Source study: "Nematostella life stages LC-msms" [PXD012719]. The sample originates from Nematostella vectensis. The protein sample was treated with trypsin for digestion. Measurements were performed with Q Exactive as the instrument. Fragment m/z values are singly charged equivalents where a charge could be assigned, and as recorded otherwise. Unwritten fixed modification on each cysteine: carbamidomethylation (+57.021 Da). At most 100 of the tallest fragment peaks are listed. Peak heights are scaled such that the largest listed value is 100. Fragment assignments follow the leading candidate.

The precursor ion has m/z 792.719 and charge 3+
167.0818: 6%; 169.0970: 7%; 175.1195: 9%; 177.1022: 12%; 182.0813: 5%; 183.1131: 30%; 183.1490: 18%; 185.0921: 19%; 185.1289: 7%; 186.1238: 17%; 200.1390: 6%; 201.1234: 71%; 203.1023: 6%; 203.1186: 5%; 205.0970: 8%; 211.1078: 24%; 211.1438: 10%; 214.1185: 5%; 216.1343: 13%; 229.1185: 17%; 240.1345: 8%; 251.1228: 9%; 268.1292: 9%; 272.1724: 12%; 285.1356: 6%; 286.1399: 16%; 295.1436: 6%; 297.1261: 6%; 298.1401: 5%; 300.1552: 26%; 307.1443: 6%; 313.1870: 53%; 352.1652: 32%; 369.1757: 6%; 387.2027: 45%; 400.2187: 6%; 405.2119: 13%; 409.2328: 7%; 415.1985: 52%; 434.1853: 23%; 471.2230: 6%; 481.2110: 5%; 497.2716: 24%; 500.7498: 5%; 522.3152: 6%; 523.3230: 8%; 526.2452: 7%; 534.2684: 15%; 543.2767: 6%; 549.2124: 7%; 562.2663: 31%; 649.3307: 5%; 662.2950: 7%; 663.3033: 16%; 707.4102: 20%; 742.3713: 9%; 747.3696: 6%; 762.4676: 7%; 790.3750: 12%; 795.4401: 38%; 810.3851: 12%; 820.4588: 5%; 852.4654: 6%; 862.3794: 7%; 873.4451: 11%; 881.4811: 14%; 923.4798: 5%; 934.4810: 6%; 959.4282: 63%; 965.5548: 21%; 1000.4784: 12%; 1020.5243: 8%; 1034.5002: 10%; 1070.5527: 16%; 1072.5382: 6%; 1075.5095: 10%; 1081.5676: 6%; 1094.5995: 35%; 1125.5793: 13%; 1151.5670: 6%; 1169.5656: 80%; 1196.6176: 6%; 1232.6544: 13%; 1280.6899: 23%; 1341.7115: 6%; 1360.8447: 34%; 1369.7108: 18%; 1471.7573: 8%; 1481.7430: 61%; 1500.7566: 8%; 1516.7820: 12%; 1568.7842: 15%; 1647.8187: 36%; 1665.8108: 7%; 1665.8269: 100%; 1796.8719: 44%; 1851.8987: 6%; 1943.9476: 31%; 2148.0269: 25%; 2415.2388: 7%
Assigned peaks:
297.1261: y2
434.1853: y3
549.2124: y4
662.2950: y5
862.3794: y7
959.4282: y8
1169.5656: y10
649.3307: y11++
1481.7430: y13
1568.7842: y14
1665.8269: y15
1796.8719: y16
1943.9476: y17
2148.0269: y19
229.1185: b2
286.1399: b3
1647.8187: y15-H2O
211.1078: b2-H2O
268.1292: b3-H2O
415.1985: b4-H2O
562.2663: b5-H2O
201.1234: a2
167.0818: internal-PS-H2O
169.0970: internal-PA
177.1022: internal-GF-CO
183.1490: internal-PL-CO
185.0921: internal-PS
205.0970: internal-GF
211.1438: internal-PL
216.1343: internal-SK
285.1356: internal-HF
295.1436: internal-FF
298.1401: internal-PAE
313.1870: internal-PSK
352.1652: internal-GFF
369.1757: internal-PSPS
400.2187: internal-SPSK
497.2716: internal-PSPSK
523.3230: internal-PSKPL
Shortlist:
  EVGFFMPSPSKPLPAELDHFM, firm
Modifications: none | Theoretical neutral mass: 2375.1330 Da | Explained intensity: 57% | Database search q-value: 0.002 | Protein: UDP-glucuronosyltransferase (NEMVEDRAFT_v1g90373, A7RQW7) | Protein positions: 140-160 | Organism: Nematostella vectensis | Peptide ends: one end was not made by the enzyme | Stretches of unproven order: E1-V2, P9-S10, P12-L13, A15-E16, F20-M21